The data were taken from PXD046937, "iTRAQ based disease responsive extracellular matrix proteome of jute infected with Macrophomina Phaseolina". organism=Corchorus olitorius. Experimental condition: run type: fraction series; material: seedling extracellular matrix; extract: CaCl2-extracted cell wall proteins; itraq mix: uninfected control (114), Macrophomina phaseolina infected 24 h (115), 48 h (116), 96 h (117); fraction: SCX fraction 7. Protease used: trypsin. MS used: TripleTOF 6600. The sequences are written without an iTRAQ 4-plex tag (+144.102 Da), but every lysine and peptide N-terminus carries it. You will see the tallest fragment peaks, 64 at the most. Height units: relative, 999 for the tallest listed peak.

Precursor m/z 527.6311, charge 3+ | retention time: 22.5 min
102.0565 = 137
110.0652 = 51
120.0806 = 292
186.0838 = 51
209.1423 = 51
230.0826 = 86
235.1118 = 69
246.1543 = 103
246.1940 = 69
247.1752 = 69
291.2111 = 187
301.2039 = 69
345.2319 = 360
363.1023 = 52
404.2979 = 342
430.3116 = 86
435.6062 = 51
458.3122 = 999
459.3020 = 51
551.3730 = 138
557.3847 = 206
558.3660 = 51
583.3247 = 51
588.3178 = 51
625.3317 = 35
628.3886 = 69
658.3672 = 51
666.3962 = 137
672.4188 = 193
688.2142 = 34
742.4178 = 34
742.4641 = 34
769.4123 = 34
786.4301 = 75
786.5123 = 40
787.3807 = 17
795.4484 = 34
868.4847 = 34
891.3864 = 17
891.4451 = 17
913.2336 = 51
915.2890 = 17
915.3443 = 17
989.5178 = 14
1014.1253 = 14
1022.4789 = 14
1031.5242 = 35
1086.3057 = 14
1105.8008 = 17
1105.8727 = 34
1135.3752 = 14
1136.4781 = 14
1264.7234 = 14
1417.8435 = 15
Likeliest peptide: TVLVDNEDFLK [99%]
Formula: C66[13C]6H117N15[15N]2O22; Calculated monoisotopic mass: 1579.8701 Da; Explained intensity: 71%; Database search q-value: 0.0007; Protein: Lactoylglutathione lyase (COLO4_31789, A0A1R3H3J9)
What each peak is:
102.0565 = 137 = imm. E
110.0652 = 51 = ?
120.0806 = 292 = imm. F
186.0838 = 51 = ?
209.1423 = 51 = ?
230.0826 = 86 = internal DN
235.1118 = 69 = ?
246.1543 = 103 = b1
246.1940 = 69 = ?
247.1752 = 69 = ?
291.2111 = 187 = y1
301.2039 = 69 = ?
345.2319 = 360 = b2
363.1023 = 52 = ?
404.2979 = 342 = y2
430.3116 = 86 = a3
435.6062 = 51 = ?
458.3122 = 999 = b3
459.3020 = 51 = ?
551.3730 = 138 = y3
557.3847 = 206 = b4
558.3660 = 51 = ?
583.3247 = 51 = ?
588.3178 = 51 = ?
625.3317 = 35 = ?
628.3886 = 69 = ?
658.3672 = 51 = ?
666.3962 = 137 = y4
672.4188 = 193 = b5
688.2142 = 34 = ?
742.4178 = 34 = ?
742.4641 = 34 = ?
769.4123 = 34 = b6-NH3
786.4301 = 75 = b6
786.5123 = 40 = ?
787.3807 = 17 = ?
795.4484 = 34 = y5
868.4847 = 34 = ?
891.3864 = 17 = ?
891.4451 = 17 = y6-H2O
913.2336 = 51 = ?
915.2890 = 17 = ?
915.3443 = 17 = ?
989.5178 = 14 = ?
1014.1253 = 14 = ?
1022.4789 = 14 = ?
1031.5242 = 35 = ?
1086.3057 = 14 = ?
1105.8008 = 17 = ?
1105.8727 = 34 = ?
1135.3752 = 14 = ?
1136.4781 = 14 = ?
1264.7234 = 14 = ?
1417.8435 = 15 = ?